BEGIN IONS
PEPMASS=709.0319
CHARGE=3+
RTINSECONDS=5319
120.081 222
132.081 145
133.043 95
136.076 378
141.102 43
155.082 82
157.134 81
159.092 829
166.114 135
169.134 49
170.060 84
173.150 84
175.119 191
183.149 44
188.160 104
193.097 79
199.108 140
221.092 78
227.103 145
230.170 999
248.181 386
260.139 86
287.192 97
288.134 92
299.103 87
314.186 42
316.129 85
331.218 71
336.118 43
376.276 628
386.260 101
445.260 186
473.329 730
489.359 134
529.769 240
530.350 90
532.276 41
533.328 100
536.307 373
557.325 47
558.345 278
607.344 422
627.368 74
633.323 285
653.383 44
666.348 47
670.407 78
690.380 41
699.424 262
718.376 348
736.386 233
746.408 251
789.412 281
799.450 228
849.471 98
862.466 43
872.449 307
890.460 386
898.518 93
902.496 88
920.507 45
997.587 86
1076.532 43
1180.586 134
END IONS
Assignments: 376.276 (y1 +K(tmt)); 536.307 (y2 +C(cam)); 607.344 (y3 +A); 736.386 (y4 +E); 849.471 (y5 +L); 920.507 (y6 +A); 331.218 (b1 +(tmt)-T); 445.260 (b2 +N); 558.345 (b3 +L); 718.376 (b4 +C(cam)); 789.412 (b5 +A); 890.460 (b6 +T); 1076.532 (b7 +W); 902.496 (y6-H2O); 872.449 (b6-H2O); 530.350 (a3); 690.380 (a4); 862.466 (a6); 260.139 (int(TW-CO)); 288.134 (int(TW)); 316.129 (int(WE)); 133.043 (immonium C(cam)); 159.092 (immonium W); 230.170 (cleaved tag)
Proposed sequence: (tmt)-TNLC(cam)ATWEALEAC(cam)K(tmt)
Posterior probability: 99%
PTMs: a TMT 6/10/11-plex tag on the N-terminus, carbamidomethylation on C4, carbamidomethylation on C13 and a TMT 6/10/11-plex tag on K14 | Molecular formula: C86[13C]8H151N21[15N]2O28S2 | Calculated monoisotopic mass: 2124.0749 Da | Precursor error: -0.5 ppm | Cleavages seen: 13 of 13 | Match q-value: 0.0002 | From protein: Aldo-keto reductase family 1 member D1 (Akr1d1, Q8VCX1) | Protein's organism: Mus musculus | Observed mass: 2124.074 Da | Order not fixed by the main ion series: none
Likely interfering peptide: (tmt)-QAQIEVVPSASALIIK(tmt), charge 3, m/z 709.10; its peaks: 489.359 (y2); 557.325 (b3); 670.407 (b4); 799.450 (b5); 898.518 (b6); 997.587 (b7)

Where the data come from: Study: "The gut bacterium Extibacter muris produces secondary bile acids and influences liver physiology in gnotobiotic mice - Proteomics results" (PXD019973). Sample origin: Mus musculus. Peptides were produced with trypsin as the protease. What were the spectra measured on? Q Exactive HF.